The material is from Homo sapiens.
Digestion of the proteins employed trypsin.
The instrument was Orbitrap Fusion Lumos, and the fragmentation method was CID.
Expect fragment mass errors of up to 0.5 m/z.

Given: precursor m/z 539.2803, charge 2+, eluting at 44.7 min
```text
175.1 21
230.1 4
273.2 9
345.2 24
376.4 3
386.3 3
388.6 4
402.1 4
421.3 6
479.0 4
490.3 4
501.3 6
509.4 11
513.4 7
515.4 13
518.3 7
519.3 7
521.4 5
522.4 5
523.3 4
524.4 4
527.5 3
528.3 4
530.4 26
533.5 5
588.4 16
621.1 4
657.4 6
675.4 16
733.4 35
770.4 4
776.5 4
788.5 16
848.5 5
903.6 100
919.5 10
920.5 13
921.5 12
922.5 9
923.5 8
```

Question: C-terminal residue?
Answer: Arginine, symbol R.

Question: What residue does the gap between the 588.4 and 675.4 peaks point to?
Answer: The spacing comes out at 87.0. That corresponds to serine (S), residue mass 87.0.

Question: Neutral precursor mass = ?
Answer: Mass (neutral) 1076.546 Da, computed as (m/z − 1.00728) × 2.

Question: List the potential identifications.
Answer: [+229.1629]-DGWSLDR [0.99]

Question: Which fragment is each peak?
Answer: 903.6: b6, 733.4: y6, 530.4: precursor-18(2+), 345.2: b1, 175.1: y1, 788.5: b5, 675.4: b4, 588.4: b3, 273.2: y2-17, 657.4: b4-18, 402.1: b2, 770.4: b5-18, 490.3: y4, 386.3: y3-17